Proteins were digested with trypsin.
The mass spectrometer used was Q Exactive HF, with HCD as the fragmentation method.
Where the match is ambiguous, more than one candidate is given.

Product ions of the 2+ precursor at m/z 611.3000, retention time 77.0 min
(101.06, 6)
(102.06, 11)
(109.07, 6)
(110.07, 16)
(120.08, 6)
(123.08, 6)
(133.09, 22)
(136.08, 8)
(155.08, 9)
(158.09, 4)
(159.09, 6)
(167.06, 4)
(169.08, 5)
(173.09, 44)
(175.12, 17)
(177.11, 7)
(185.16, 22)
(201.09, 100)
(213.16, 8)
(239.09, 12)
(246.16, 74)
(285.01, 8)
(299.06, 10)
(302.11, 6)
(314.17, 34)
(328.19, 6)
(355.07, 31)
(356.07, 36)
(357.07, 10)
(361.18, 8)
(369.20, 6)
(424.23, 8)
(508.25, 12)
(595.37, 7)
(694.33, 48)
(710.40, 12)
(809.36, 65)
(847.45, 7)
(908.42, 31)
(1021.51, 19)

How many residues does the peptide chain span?
Residues: 10.

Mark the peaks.
E immonium = 102.06 | F immonium = 120.08 | y1-NH3 = 158.09 | W immonium = 159.09 | a2 = 173.09 | y1 = 175.12 | internal LV-CO = 185.16 | b2 = 201.09 | internal LV = 213.16 | y2 = 246.16 | internal DW = 302.11 | b3 = 314.17 | internal LVD = 328.19 | y3 = 361.18 | y4 = 508.25 | y5 = 694.33 | y6 = 809.36 | y7 = 908.42 | y8 = 1021.51

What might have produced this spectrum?
AELVDWFDAR (prob. 99%)

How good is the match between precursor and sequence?
The calculated m/z is 611.2986, so the error is +2.3 ppm.

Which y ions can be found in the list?
y1, y2, y3, y4, y5, y6, y7 and y8.

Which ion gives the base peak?
At m/z 201.09 the ion is b2, which denotes the first 2 residues (AE), charge 1+.

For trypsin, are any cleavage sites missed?
The peptide contains none.